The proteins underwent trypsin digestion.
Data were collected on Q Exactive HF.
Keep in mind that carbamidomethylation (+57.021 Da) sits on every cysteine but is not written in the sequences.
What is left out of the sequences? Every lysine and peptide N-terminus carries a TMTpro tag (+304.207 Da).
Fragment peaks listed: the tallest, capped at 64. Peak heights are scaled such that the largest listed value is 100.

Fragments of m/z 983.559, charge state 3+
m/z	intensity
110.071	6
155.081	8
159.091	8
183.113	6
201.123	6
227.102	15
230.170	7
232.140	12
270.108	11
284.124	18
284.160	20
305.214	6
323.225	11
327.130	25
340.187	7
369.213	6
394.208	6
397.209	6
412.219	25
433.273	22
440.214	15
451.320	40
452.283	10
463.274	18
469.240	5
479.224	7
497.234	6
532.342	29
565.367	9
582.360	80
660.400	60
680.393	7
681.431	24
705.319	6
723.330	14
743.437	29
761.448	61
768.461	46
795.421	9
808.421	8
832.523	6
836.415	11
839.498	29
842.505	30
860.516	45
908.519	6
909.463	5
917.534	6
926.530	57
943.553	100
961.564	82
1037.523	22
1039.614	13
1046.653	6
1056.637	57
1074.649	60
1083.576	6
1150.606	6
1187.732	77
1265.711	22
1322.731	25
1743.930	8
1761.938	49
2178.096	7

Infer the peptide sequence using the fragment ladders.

Precursor neutral mass is 2947.655 Da (m/z 983.559, charge state 3+).

The y ions, taken from the C-terminus, build up from water plus a proton (19.018):
y1 451.320: +432.302 = K(+304.21)
y2 582.360: +131.040 = M
y3 681.431: +99.071 = V
y4 768.461: +87.030 = S
y5 839.498: +71.037 = A
y6 926.530: +87.032 = S
y7 1039.614: +113.084 = L/I
y9 1265.711: +226.097 = possibly E + P (order not shown)
y10 1322.731: +57.020 = G
y 1761.938: +439.207 = residues not identified by this step
Subtracting the last y ion from MH+: 1186.72 = residues not identified by this step

Reading from the N-terminal end, the b series starts at a proton (1.007):
b1 433.273: +432.266 = Q with the terminal +304.21
b2 532.342: +99.069 = V
b3 660.400: +128.058 = Q
b4 761.448: +101.048 = T
b5 860.516: +99.068 = V
b6 961.564: +101.048 = T
b7 1074.649: +113.085 = L/I
b8 1187.732: +113.083 = L/I

These steps get as far as QVQTVTLL(439.207 Da)G(226.097 Da)LSASVMK, leaving the gaps open. Any L could be I.

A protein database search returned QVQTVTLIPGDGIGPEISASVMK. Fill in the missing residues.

The gap of 439.207 is PGDGI, calculated 439.207.
The gap of 226.097 is PE, calculated 226.095.
Its calculated mass is 2947.655 Da, and the precursor gives 2947.655.

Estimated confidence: 99%
Annotated peaks:
451.320 y1
582.360 y2
681.431 y3
768.461 y4
839.498 y5
926.530 y6
1039.614 y7
1265.711 y9
1322.731 y10
1761.938 y15
433.273 b1
532.342 b2
660.400 b3
761.448 b4
860.516 b5
961.564 b6
1074.649 b7
1187.732 b8
908.519 y6-H2O
1743.930 y15-H2O
743.437 b4-H2O
842.505 b5-H2O
943.553 b6-H2O
1056.637 b7-H2O
832.523 a5
1046.653 a7
155.081 internal PG
183.113 internal TV-H2O
201.123 internal TV
227.102 internal PE
270.108 internal PGD
284.124 internal GPE
327.130 internal PGDG
340.187 internal PEI
397.209 internal IGPE
440.214 internal PGDGI
497.234 internal PGDGIG
305.214 intact tag